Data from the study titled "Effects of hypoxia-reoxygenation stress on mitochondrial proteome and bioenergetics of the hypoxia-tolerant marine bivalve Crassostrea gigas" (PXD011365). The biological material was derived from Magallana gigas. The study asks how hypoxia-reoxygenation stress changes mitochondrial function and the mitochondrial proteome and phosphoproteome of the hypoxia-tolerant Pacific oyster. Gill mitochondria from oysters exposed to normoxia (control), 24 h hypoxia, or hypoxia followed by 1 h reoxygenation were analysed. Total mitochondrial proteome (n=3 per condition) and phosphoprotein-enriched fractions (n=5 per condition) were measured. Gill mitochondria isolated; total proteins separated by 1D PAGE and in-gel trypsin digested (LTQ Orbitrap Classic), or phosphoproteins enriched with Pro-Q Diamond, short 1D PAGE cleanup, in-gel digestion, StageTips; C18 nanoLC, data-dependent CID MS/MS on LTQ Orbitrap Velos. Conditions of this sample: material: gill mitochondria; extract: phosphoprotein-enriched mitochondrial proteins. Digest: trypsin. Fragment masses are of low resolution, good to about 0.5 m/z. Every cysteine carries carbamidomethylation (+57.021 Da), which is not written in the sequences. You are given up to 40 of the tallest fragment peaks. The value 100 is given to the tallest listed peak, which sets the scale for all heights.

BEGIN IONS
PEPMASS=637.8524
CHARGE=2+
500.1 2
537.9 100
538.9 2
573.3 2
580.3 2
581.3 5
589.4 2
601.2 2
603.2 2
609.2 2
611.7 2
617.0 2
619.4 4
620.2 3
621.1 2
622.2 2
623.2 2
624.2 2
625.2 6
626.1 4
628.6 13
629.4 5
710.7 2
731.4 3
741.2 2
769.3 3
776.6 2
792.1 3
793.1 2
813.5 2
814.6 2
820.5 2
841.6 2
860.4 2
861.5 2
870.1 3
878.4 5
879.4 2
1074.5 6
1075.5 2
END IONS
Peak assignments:
m/z 603.2: y5
m/z 731.4: y6
m/z 878.4: y7
m/z 1074.5: y9
m/z 537.9: y9++
m/z 581.3: y10++
m/z 769.3: b7-H2O
m/z 628.6: p-H2O++
m/z 879.4: y7 isotope
m/z 1075.5: y9 isotope
Proposed sequence: LSPVFQDLLDK [99%]
Modified residues: none; Calculated monoisotopic mass: 1273.6918 Da; Precursor mass error: -1.2 ppm; Bonds covered: 5 of 10; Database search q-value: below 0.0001; Precursor neutral mass: 1273.690 Da